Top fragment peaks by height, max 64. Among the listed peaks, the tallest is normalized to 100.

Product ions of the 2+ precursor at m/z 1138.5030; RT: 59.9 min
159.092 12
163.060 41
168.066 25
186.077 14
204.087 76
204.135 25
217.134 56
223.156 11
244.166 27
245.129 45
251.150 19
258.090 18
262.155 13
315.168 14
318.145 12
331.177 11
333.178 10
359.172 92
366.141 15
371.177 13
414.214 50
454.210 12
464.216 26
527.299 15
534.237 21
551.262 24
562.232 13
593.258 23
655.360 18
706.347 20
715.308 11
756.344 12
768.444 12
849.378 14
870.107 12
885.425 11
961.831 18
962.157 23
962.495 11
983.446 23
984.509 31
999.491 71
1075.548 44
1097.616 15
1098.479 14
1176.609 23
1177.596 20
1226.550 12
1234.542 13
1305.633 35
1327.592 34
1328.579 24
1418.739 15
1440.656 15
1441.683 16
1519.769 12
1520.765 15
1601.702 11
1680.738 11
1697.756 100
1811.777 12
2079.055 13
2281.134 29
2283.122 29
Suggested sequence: GYPFNPC(cam)LTQDNYLEMEGK (prob. 99%)
Mods: carbamidomethylation on C7
Chemical formula: C100H146N24O33S2
Precursor mass error: -0.5 ppm
Bonds covered: 13 of 18
Order not fixed by the main ion series: G1-P3, P6-C7, N12-Y13, G18-K19
Interpreted peaks:
159.092 12 ?
163.060 41 ?
168.066 25 ?
186.077 14 ?
204.087 76 ?
204.135 25 y2
217.134 56 ?
223.156 11 ?
244.166 27 ?
245.129 45 ?
251.150 19 ?
258.090 18 ?
262.155 13 ?
315.168 14 y3-H2O
318.145 12 b3
331.177 11 ?
333.178 10 y3
359.172 92 PFN internal
366.141 15 ?
371.177 13 PC(cam)L internal
414.214 50 ?
454.210 12 ?
464.216 26 y4
527.299 15 ?
534.237 21 ?
551.262 24 ?
562.232 13 b5-NH3
593.258 23 y5
655.360 18 ?
706.347 20 y6
715.308 11 PC(cam)LTQD internal
756.344 12 ?
768.444 12 ?
849.378 14 y14++
870.107 12 ?
885.425 11 ?
961.831 18 ?
962.157 23 ?
962.495 11 ?
983.446 23 y8
984.509 31 ?
999.491 71 ?
1075.548 44 ?
1097.616 15 ?
1098.479 14 y9
1176.609 23 ?
1177.596 20 ?
1226.550 12 y10
1234.542 13 ?
1305.633 35 ?
1327.592 34 y11
1328.579 24 ?
1418.739 15 ?
1440.656 15 y12
1441.683 16 ?
1519.769 12 ?
1520.765 15 ?
1601.702 11 ?
1680.738 11 y14-NH3
1697.756 100 y14
1811.777 12 y15
2079.055 13 ?
2281.134 29 ?
2283.122 29 ?

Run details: enzyme=trypsin. Acquired with HCD fragmentation.